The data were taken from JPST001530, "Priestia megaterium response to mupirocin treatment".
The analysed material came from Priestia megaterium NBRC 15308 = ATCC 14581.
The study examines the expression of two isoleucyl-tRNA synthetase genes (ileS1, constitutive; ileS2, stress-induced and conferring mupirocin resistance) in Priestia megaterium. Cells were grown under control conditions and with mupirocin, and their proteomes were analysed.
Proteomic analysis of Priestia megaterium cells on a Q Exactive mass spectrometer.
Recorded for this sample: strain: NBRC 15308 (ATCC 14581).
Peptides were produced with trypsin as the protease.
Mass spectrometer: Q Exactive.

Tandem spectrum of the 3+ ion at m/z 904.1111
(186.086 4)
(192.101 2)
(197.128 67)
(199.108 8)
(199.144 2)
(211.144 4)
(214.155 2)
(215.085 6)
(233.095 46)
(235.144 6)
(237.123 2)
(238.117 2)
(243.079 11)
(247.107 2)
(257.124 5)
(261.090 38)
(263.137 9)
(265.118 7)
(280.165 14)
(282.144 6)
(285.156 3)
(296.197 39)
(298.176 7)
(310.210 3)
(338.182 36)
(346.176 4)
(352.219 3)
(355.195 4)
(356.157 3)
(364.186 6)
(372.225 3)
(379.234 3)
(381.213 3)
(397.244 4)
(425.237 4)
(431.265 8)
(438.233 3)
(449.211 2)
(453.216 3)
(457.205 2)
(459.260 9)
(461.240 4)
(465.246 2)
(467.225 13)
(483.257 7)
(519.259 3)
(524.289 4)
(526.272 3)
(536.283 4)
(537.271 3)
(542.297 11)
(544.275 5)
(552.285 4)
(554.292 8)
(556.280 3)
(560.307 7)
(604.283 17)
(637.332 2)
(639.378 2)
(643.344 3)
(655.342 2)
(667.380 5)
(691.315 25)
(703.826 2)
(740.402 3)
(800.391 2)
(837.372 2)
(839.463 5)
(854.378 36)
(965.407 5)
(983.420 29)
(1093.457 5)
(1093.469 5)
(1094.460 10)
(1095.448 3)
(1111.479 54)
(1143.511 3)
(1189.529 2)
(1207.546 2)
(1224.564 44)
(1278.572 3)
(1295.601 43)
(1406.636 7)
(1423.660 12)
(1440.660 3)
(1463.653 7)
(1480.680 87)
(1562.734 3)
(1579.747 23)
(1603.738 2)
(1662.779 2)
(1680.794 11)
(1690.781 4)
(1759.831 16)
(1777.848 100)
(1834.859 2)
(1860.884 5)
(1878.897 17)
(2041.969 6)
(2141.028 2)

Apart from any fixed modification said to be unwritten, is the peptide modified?
Modifications to report: none.

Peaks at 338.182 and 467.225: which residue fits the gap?
Gap 129.043: glutamate (E), residue mass 129.043.

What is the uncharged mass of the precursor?
Taking the proton mass 1.00728 off the m/z and then multiplying by 3 gives 2709.311 Da.

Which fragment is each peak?
338.182 [y2]; 467.225 [y3]; 604.283 [y4]; 691.315 [y5]; 854.378 [y6]; 983.420 [y7]; 1111.479 [y8]; 1224.564 [y9]; 1295.601 [y10]; 1423.660 [y11]; 1480.680 [y12]; 1579.747 [y13]; 1680.794 [y14]; 1777.848 [y15]; 1878.897 [y16]; 2041.969 [y17]; 2141.028 [y18]; 261.090 [b2]; 449.211 [y3-H2O]; 965.407 [y7-H2O]; 1093.469 [y8-H2O]; 1094.460 [y8-NH3]; 1207.546 [y9-NH3]; 1278.572 [y10-NH3]; 1406.636 [y11-NH3]; 703.826 [y11-NH3²⁺]; 1463.653 [y12-NH3]; 1562.734 [y13-NH3]; 1662.779 [y14-H2O]; 1759.831 [y15-H2O]; 1860.884 [y16-H2O]; 243.079 [b2-H2O]; 453.216 [b4-H2O]; 552.285 [b5-H2O]; 233.095 [a2]; 346.176 [a3]; 186.086 [int. GQ]; 197.128 [int. PV]; 199.108 [int. TP]; 199.144 [int. VV]; 211.144 [int. LP]; 235.144 [int. VY-CO]; 237.123 [int. YT-CO]; 247.107 [int. YT-H2O]; 257.124 [int. GQA]; 263.137 [int. VY]; 265.118 [int. YT]; 280.165 [int. PTV-H2O]; 285.156 [int. VGQ]; 296.197 [int. PVV]; 298.176 [int. PTV]; 310.210 [int. LPV]; 355.195 [int. PTVG]; 364.186 [int. VYT]; 459.260 [int. PVVY]; 461.240 [int. VYTP]; 483.257 [int. PTVGQ]; 554.292 [int. PTVGQA]; 560.307 [int. PVVYT]

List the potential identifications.
EMLPVVYTPTVGQAIQEYSHEYR
Reliability: very strong, 99%
Not ruled out: n/a

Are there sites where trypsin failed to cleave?
Zero.